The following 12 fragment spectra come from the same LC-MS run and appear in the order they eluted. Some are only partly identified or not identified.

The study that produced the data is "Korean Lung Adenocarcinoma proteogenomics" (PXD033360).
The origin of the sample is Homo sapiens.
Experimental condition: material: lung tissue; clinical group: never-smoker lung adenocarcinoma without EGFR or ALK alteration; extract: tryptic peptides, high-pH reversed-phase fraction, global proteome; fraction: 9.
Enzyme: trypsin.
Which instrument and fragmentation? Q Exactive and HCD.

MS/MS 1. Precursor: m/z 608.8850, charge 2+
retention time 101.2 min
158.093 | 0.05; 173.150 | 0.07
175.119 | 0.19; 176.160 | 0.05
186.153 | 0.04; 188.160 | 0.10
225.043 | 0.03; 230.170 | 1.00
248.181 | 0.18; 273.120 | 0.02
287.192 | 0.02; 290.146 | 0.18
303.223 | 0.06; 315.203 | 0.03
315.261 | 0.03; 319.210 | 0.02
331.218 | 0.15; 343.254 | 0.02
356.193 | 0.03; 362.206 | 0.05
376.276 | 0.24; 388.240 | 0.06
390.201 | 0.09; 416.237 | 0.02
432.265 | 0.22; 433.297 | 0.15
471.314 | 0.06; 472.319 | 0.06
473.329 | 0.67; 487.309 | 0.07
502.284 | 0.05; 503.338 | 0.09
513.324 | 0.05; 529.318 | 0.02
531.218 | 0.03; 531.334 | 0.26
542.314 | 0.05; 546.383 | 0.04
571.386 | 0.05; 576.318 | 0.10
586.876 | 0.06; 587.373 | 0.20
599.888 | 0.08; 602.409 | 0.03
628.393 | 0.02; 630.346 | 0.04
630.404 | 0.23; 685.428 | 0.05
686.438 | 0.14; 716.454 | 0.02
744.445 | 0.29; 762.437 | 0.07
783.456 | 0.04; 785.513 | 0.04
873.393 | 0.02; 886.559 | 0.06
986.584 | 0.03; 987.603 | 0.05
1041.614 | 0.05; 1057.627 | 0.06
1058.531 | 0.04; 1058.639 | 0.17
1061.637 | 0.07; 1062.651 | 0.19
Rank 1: [TMT6plex]-TTVVNPK[TMT6plex] (prob. 0.99)
Error: -3.1 ppm | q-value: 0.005 | Order not shown by the fragments: none
Interpreted peaks:
y1 376.276
y2 473.329
y3 587.373
y4 686.438
y5 785.513
y6 886.559
b1 331.218
b2 432.265
b3 531.334
b4 630.404
b5 744.445
b3-18 513.324
a1 303.223
a3 503.338
a4 602.409
a5 716.454
parent-18^2+ 599.888
cleaved tag 230.170

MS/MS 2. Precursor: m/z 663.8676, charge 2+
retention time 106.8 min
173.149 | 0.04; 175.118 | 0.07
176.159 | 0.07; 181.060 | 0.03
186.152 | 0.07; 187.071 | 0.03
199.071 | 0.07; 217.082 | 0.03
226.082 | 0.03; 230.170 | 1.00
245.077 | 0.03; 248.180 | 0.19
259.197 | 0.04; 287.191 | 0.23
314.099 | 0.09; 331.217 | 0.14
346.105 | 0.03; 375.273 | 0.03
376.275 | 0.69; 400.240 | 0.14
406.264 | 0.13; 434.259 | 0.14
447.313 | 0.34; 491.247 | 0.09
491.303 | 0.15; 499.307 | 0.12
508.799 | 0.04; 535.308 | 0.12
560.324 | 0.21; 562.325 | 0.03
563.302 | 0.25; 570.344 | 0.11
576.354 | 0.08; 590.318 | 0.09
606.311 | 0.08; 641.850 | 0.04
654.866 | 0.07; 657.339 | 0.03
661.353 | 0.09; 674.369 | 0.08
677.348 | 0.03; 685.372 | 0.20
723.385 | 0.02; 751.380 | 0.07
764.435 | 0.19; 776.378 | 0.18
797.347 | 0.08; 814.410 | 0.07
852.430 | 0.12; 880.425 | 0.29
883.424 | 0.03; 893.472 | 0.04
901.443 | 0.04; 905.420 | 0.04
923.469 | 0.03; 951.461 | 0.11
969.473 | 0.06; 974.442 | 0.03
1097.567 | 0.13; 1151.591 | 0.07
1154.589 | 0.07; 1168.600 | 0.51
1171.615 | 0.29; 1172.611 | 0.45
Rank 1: [TMT6plex]-GFETSEAK[TMT6plex] (prob. 0.99)
Error: -2.0 ppm | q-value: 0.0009 | Order not shown by the fragments: T4-S5
Interpreted peaks:
y1 376.275
y2 447.313
y3 576.354
y5 764.435
y6 893.472
b1 287.191
b2 434.259
b3 563.302
b5 751.380
b6 880.425
b7 951.461
a1 259.197
a2 406.264
a3 535.308
a5 723.385
a6 852.430
a7 923.469
parent-18^2+ 654.866
cleaved tag 230.170

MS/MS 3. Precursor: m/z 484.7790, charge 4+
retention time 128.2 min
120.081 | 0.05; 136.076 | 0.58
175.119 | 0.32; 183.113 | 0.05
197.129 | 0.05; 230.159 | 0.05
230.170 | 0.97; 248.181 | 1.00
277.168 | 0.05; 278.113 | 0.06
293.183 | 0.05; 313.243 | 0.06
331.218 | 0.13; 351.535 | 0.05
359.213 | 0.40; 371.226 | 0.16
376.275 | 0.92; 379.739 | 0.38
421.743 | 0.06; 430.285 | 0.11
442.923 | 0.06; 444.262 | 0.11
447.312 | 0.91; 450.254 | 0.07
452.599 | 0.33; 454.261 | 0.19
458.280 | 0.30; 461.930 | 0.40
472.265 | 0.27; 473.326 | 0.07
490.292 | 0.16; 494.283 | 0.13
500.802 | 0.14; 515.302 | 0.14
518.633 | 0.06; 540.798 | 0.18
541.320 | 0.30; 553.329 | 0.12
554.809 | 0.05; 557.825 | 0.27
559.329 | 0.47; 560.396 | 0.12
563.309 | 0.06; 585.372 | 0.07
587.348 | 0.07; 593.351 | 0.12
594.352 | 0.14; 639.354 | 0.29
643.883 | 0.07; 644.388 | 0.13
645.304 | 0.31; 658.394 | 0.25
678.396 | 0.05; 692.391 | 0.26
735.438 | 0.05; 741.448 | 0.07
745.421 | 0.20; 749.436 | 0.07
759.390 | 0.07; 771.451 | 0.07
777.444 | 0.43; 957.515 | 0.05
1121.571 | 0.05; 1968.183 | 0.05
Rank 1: [TMT6plex]-EVTVYNLEPERK[TMT6plex] selected as M+1 (prob. 0.99)
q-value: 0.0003 | Order not shown by the fragments: P9-R11
Interpreted peaks:
y1 376.275
y4^2+ 379.739
y5^2+ 444.262
y6^2+ 500.802
y7^2+ 557.825
y8^2+ 639.354
b1 359.213
b2 458.280
b3 559.329
b4 658.394
y3-17 644.388
y4-17 741.448
y4-17^2+ 371.226
b3-18 541.320
a2 430.285
imm Y 136.076
cleaved tag 230.170

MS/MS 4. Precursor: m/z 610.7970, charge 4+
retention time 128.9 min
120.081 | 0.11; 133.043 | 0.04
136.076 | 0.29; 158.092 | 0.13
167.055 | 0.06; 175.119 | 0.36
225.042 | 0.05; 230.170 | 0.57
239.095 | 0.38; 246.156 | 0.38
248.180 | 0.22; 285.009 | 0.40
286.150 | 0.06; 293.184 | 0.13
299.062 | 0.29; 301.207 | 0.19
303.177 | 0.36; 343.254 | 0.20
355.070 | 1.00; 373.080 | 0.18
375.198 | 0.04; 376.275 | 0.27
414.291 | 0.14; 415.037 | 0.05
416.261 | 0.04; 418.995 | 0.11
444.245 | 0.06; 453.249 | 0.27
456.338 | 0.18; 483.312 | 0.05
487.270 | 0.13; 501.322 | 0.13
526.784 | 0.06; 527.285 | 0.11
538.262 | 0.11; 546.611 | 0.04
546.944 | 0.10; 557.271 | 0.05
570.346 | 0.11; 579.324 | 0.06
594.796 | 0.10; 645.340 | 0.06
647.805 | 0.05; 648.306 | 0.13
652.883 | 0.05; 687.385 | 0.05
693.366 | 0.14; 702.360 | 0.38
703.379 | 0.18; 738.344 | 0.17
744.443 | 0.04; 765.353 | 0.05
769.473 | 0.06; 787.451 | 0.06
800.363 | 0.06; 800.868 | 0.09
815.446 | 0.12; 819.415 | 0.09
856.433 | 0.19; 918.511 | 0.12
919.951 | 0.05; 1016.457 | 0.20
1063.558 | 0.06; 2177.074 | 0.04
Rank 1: [TMT6plex]-AISSDM[Oxidation]FFGREVDAEYEAR selected as M+2 (prob. 0.99)
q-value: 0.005 | Order not shown by the fragments: S4-D5, M6-F8, G9-D13, A14-E15
Interpreted peaks:
y1 175.119
y2 246.156
y3 375.198
y4 538.262
y6 738.344
y11^2+ 647.805
b1 301.207
b2 414.291
b3 501.322
b5 703.379
y1-17 158.092
b3-18 483.312
b4-18 570.346
imm F 120.081
imm Y 136.076
cleaved tag 230.170
y11^2+ iso1 648.306

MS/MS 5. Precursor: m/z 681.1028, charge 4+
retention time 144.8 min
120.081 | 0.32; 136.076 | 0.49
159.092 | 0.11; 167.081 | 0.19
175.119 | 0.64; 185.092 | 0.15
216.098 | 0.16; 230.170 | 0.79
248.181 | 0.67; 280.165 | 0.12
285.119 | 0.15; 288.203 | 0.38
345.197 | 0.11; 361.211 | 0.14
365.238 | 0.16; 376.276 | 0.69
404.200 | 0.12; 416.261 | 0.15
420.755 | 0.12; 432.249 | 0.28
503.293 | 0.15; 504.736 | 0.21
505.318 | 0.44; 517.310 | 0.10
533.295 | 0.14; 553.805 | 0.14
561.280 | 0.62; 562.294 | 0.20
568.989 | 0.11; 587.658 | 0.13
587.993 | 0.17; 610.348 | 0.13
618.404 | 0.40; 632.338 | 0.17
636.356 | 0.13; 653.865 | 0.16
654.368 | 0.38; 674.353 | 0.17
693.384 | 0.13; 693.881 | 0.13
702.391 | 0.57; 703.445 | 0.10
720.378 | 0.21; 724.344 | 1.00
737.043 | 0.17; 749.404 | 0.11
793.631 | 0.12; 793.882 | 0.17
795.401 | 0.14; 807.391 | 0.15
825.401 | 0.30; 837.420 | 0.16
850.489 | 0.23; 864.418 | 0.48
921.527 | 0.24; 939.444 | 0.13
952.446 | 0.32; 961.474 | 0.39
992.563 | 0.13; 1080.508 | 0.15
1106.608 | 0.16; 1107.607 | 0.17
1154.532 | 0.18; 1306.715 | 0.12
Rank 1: [TMT6plex]-MAEYTNSAGVPSLNAALM[Oxidation]HTLQR selected as M+1 (prob. 0.80) or [TMT6plex]-MAEYTNSAGVP[Oxidation]SLNAALMHTLQR selected as M+1 (prob. 0.05)
The fragments leave the site open.
Interpreted peaks (top candidate):
y1 175.119
y3 416.261
y4 517.310
y5 654.368
b1 361.211
b2 432.249
b5 825.401
b6 939.444
b9 1154.532
y5-18 636.356
y7-64 850.489
y8-64 921.527
y9-64 992.563
y10-64 1106.608
y12-64 1306.715
b5-18 807.391
a3 533.295
SAG internal 216.098
imm Y 136.076
cleaved tag 230.170
y10-64 iso1 1107.607

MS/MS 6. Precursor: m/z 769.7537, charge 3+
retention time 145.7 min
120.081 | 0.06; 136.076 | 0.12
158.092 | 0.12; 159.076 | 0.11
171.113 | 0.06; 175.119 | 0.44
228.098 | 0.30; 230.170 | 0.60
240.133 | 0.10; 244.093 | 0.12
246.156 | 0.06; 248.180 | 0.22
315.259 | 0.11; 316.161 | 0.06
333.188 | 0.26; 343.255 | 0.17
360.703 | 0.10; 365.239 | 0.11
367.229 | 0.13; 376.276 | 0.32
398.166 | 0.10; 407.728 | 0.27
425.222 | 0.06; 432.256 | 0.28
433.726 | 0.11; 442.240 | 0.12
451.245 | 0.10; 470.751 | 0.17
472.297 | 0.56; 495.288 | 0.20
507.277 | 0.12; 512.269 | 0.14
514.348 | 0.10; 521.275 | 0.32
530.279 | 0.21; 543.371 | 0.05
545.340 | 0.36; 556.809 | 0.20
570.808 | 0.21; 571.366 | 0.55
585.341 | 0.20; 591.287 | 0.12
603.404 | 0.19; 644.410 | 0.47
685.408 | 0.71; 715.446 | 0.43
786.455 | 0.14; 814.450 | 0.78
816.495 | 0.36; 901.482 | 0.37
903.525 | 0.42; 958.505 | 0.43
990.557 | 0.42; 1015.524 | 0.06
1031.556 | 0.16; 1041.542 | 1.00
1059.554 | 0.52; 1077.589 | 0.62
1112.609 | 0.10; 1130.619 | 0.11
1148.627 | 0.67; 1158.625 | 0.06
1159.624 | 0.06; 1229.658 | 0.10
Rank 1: [TMT6plex]-IEVNESGTVASSSTAVIVSAR selected as M+1 (prob. 0.99)
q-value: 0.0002 | Order not shown by the fragments: none
Interpreted peaks:
y1 175.119
y2 246.156
y3 333.188
y4 432.256
y5 545.340
y6 644.410
y7 715.446
y8 816.495
y9 903.525
y10 990.557
y11 1077.589
y12 1148.627
b1 343.255
b2 472.297
b3 571.366
b4 685.408
b5 814.450
b6 901.482
b7 958.505
b8 1059.554
b9 1158.625
b10 1229.658
y1-17 158.092
y3-17 316.161
y12-18 1130.619
b8-18 1041.542
a1 315.259
a3 543.371
a5 786.455
a8 1031.556
GT internal 159.076
VA internal 171.113
NE internal 244.093
cleaved tag 230.170
b9 iso1 1159.624

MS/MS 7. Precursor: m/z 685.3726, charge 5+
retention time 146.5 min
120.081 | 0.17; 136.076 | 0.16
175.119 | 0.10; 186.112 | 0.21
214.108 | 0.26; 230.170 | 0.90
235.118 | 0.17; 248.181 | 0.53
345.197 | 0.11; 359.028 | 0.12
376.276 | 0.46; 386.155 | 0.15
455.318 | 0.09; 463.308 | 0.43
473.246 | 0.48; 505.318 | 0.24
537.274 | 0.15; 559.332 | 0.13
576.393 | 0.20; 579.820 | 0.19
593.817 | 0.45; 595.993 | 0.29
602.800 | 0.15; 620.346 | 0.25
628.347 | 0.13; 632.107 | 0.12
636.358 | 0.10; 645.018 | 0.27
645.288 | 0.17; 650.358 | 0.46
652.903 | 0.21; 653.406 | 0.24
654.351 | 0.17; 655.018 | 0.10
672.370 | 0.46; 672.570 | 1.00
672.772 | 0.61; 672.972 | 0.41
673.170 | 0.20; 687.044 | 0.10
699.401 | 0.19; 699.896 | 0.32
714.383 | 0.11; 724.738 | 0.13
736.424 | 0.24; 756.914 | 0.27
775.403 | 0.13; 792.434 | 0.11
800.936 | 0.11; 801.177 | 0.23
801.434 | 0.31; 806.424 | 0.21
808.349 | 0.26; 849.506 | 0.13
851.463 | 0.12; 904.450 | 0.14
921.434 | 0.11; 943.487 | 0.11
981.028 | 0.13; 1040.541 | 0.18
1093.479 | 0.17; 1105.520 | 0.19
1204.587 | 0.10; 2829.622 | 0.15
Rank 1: [TMT6plex]-DVERTDGALLVNAM[Oxidation]FFK[TMT6plex]PHWDEK[TMT6plex] selected as M+1 (prob. 0.99)
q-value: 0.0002 | Order not shown by the fragments: V2-D6, G7-A8, M14-F16
Interpreted peaks:
y1 376.276
y2 505.318
y3 620.346
y4 806.424
y5 943.487
y6 1040.541
y7^2+ 699.401
b1 345.197
b6^2+ 473.246
b8^2+ 537.274
b9^2+ 593.817
b10^2+ 650.358
b11^2+ 699.896
b12^2+ 756.914
b13^2+ 792.434
parent-64^5+ 672.370
imm F 120.081
cleaved tag 230.170
parent-64^5+ iso1 672.570
parent-64^5+ iso2 672.772
parent-64^5+ iso3 672.972

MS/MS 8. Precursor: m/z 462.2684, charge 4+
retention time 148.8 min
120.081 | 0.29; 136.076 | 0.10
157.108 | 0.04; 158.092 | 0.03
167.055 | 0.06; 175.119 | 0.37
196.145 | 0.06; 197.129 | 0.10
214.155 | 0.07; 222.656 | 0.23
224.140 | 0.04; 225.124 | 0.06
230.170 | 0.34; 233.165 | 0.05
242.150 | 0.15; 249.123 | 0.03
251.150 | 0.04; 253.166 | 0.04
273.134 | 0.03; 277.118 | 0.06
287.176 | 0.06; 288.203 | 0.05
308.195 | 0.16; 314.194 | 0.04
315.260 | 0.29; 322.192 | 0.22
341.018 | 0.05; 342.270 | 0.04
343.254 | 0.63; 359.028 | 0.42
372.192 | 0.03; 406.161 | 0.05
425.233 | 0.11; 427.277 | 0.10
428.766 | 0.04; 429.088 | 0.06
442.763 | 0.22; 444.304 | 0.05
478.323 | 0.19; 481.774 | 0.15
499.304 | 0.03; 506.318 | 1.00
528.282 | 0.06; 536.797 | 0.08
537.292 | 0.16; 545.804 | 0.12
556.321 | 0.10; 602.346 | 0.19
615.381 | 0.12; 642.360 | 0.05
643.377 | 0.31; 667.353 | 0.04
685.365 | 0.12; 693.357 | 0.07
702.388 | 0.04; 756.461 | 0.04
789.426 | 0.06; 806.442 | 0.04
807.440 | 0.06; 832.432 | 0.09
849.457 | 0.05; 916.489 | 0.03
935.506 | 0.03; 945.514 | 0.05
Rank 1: [TMT6plex]-IYHLQLFEELRR (prob. 0.99)
Error: -1.0 ppm | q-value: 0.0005 | Order not shown by the fragments: L10-R11
Interpreted peaks:
y1 175.119
y3 444.304
y3^2+ 222.656
y4^2+ 287.176
y5 702.388
y6 849.457
y6^2+ 425.233
y7^2+ 481.774
y8^2+ 545.804
y9^2+ 602.346
b1 343.254
b2 506.318
b3 643.377
b3^2+ 322.192
b4 756.461
b5^2+ 442.763
b6^2+ 499.304
y1-18 157.108
y1-17 158.092
y2-17 314.194
y3-17 427.277
y4-17 556.321
y5-17 685.365
y6-17 832.432
y7-17 945.514
y8-18^2+ 536.797
y8-17^2+ 537.292
a1 315.260
a2 478.323
a3 615.381
LQ-28 internal 214.155
LQ internal 242.150
FE-28 internal 249.123
HL internal 251.150
FE internal 277.118
FEE internal 406.161
imm F 120.081
imm Y 136.076
cleaved tag 230.170

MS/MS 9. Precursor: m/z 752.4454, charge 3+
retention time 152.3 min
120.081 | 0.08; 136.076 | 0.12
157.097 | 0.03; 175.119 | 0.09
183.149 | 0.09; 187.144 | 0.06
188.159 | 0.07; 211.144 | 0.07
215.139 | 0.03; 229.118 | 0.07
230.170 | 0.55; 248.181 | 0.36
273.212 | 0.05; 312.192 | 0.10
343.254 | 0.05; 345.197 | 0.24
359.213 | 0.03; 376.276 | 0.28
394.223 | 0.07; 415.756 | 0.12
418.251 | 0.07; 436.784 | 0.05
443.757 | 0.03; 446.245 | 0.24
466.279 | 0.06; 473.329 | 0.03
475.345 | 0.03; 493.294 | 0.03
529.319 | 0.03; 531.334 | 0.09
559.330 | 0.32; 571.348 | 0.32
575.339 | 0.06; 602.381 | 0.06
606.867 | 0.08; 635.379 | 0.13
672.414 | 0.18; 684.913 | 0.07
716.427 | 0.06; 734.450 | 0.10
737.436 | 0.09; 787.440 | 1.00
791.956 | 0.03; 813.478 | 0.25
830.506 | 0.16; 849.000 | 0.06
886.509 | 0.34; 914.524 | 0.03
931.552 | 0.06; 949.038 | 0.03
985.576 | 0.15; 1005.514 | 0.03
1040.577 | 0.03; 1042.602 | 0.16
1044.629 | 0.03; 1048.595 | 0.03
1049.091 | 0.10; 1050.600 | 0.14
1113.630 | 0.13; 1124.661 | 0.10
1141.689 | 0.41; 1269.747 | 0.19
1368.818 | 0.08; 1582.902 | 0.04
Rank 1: [TMT6plex]-DTIIDVVGAPLTPNSRK[TMT6plex] selected as M+1 (prob. 0.99)
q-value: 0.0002 | Order not shown by the fragments: P13-R16
Interpreted peaks:
y1 376.276
y5 830.506
y5^2+ 415.756
y6 931.552
y6^2+ 466.279
y7 1044.629
y8 1141.689
y8^2+ 571.348
y9^2+ 606.867
y10 1269.747
y10^2+ 635.379
y11 1368.818
y11^2+ 684.913
y12^2+ 734.450
y13 1582.902
y13^2+ 791.956
b1 345.197
b2 446.245
b3 559.330
b4 672.414
b5 787.440
b6 886.509
b7 985.576
b8 1042.602
b9 1113.630
y3-17 602.381
y4-17 716.427
y5-17 813.478
y6-17 914.524
y8-17 1124.661
a2 418.251
a3 531.334
VG internal 157.097
PL-28 internal 183.149
TI-28 internal 187.144
PL internal 211.144
TI internal 215.139
ID internal 229.118
PLT internal 312.192
cleaved tag 230.170

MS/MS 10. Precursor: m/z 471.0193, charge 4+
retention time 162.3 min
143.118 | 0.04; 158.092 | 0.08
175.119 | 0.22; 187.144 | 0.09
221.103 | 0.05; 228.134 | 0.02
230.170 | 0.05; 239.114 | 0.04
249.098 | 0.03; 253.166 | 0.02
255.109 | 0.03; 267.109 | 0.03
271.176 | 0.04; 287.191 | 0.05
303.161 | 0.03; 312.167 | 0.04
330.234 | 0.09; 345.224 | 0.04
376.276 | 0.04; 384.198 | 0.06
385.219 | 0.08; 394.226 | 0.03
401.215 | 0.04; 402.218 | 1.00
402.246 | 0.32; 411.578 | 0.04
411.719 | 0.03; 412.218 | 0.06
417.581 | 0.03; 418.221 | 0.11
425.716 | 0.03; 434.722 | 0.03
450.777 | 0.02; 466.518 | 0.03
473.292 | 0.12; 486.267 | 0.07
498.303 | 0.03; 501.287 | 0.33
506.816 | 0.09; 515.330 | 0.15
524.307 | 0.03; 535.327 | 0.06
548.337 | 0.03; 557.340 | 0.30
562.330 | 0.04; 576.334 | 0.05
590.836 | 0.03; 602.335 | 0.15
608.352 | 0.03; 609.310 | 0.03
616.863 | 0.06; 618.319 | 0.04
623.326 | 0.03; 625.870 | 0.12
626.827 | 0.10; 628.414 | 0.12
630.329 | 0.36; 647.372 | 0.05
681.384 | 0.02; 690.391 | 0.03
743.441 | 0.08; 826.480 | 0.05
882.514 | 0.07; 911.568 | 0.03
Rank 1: [TMT6plex]-GDVEHTIRDILGGIR selected as M+1 (prob. 0.99)
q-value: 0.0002 | Order not shown by the fragments: I7-R8, G13-I14
Interpreted peaks:
y1 175.119
y3 345.224
y4 402.246
y5 515.330
y6 628.414
y7 743.441
y9^2+ 506.816
y10^2+ 557.340
y11^2+ 625.870
y11^3+ 417.581
y12^2+ 690.391
b1 287.191
b2 402.218
b3 501.287
b4 630.329
b5^2+ 384.198
b6^2+ 434.722
b9^2+ 626.827
b9^3+ 418.221
y1-17 158.092
y2-17 271.176
y4-17 385.219
y5-17 498.303
y8-17 882.514
y10-18^2+ 548.337
y11-18^2+ 616.863
y12-18^2+ 681.384
b6-18^2+ 425.716
b9-17^2+ 618.319
a3 473.292
a4 602.335
HT-18 internal 221.103
LGG internal 228.134
HT internal 239.114
EH-18 internal 249.098
EH internal 267.109
TIRD internal 486.267
cleaved tag 230.170

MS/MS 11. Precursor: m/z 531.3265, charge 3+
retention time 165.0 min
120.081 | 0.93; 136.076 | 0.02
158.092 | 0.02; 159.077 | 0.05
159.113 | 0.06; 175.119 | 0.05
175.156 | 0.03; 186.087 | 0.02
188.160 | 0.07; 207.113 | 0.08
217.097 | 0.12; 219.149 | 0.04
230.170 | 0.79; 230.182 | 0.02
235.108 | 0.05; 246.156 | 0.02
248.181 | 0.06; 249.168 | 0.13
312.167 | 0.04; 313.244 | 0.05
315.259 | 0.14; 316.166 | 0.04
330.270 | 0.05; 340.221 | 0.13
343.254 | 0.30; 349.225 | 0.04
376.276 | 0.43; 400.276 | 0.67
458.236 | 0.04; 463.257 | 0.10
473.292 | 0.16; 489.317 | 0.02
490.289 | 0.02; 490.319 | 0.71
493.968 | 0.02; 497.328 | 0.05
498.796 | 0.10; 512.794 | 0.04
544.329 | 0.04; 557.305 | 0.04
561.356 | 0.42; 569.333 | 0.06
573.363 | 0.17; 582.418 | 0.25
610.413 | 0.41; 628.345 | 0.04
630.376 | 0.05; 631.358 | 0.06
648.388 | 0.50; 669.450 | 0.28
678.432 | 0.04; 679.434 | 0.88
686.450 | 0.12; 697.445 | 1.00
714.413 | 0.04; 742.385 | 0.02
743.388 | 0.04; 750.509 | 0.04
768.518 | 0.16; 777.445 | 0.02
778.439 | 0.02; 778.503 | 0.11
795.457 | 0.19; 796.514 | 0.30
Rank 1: [TMT6plex]-LGPLSVFSANK[TMT6plex] selected as M+1 (prob. 0.99)
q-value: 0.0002 | Order not shown by the fragments: none
Interpreted peaks:
y1 376.276
y2 490.319
y3 561.356
y4 648.388
y5 795.457
b1 343.254
b2 400.276
b3 497.328
b4 610.413
b5 697.445
b6 796.514
y2-17 473.292
y3-17 544.329
y4-18 630.376
y4-17 631.358
y5-18 777.445
b5-18 679.434
b6-18 778.503
a1 315.259
a4 582.418
a5 669.450
a6 768.518
AN-28 internal 158.092
SA internal 159.077
AN internal 186.087
FS-28 internal 207.113
FS-18 internal 217.097
FS internal 235.108
imm F 120.081
cleaved tag 230.170

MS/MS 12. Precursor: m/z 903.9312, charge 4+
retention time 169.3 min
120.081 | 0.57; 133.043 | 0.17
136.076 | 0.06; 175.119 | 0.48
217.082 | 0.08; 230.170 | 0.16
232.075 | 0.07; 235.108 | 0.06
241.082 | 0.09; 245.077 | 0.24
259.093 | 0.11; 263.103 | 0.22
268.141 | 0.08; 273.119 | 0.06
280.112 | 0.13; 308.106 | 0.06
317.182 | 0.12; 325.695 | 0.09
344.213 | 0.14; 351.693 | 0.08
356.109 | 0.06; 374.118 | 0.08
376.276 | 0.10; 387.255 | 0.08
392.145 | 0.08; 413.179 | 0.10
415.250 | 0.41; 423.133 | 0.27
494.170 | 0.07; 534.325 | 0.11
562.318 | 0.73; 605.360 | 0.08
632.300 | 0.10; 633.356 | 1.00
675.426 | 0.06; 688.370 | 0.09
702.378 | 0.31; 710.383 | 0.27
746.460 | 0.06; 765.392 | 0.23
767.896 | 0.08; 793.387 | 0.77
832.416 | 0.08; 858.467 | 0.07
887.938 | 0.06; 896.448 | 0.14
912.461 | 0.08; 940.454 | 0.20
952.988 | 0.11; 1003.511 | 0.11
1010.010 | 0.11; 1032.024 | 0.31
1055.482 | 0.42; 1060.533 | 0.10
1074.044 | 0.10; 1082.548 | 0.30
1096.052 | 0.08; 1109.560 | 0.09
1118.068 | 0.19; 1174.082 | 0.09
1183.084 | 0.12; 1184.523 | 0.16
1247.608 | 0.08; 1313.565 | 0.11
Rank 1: [TMT6plex]-NAFAC[Carbamidomethyl]FDEEASGFIHEDHLRELLTTMGDR selected as M+2 (prob. 0.60) or [TMT6plex]-NAFAC[Carbamidomethyl]FDEEATGTIQEDYLRELLTTM[Oxidation]GDR selected as M+1 (prob. 0.30)
Another sequence also explains some of the peaks.
Interpreted peaks (top candidate):
y1 175.119
b1 344.213
b2 415.250
b3 562.318
b4 633.356
b5 793.387
b6 940.454
b7 1055.482
b8 1184.523
b9 1313.565
y2-17 273.119
a2 387.255
a3 534.325
a4 605.360
a5 765.392
a6 912.461
DE-28 internal 217.082
AC[Carbamidomethyl] internal 232.075
FD-28 internal 235.108
EE-18 internal 241.082
DE internal 245.077
EE internal 259.093
FD internal 263.103
C[Carbamidomethyl]F-28 internal 280.112
C[Carbamidomethyl]F internal 308.106
DEE-18 internal 356.109
DEE internal 374.118
FDE internal 392.145
C[Carbamidomethyl]FD internal 423.133
AC[Carbamidomethyl]FD internal 494.170
imm F 120.081
imm C(cam) 133.043
cleaved tag 230.170